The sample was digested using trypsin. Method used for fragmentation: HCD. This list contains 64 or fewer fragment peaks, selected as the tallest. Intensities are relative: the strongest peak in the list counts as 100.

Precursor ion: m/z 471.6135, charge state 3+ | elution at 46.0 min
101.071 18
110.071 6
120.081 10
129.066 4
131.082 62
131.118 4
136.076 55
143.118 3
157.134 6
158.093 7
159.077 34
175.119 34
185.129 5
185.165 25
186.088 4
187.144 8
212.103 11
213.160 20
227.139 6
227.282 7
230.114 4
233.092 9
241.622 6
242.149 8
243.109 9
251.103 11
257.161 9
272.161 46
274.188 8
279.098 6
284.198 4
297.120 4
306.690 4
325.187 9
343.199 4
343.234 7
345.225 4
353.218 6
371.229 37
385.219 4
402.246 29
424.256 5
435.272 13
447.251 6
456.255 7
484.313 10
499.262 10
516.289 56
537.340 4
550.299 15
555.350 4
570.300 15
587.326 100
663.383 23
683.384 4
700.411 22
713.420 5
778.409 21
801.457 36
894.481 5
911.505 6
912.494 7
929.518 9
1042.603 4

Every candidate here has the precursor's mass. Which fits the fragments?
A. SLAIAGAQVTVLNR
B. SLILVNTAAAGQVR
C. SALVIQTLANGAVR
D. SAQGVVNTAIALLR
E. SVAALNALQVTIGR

Candidate C: SALVIQTLANGAVR. Totals of matched b and y ions: 3 for A, 3 for B, 15 for C, 2 for D and 2 for E.

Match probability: 99%
Assigned peaks: 101.071 is Q immonium | 129.066 is int(GA) | 131.082 is a2 | 157.134 is int(AL-CO) | 158.093 is y1-NH3 | 159.077 is b2 | 175.119 is y1 | 185.129 is int(AL) | 185.165 is int(LV-CO) | 186.088 is int(AN) | 212.103 is int(QT-H2O) | 213.160 is int(LV) | 230.114 is int(QT) | 242.149 is int(IQ) | 243.109 is int(ANG) | 257.161 is y2-NH3 | 272.161 is b3 | 274.188 is y2 | 284.198 is int(ALV) | 325.187 is int(IQT-H2O) | 343.199 is int(IQT) | 343.234 is a4 | 345.225 is y3 | 353.218 is b4-H2O | 371.229 is b4 | 385.219 is y4-NH3 | 402.246 is y4 | 456.255 is y9-H2O++ | 484.313 is b5 | 499.262 is y5-NH3 | 516.289 is y5 | 570.300 is y6-NH3 | 587.326 is y6 | 683.384 is y7-NH3 | 700.411 is y7 | 713.420 is b7 | 801.457 is y8 | 911.505 is y9-H2O | 912.494 is y9-NH3 | 929.518 is y9 | 1042.603 is y10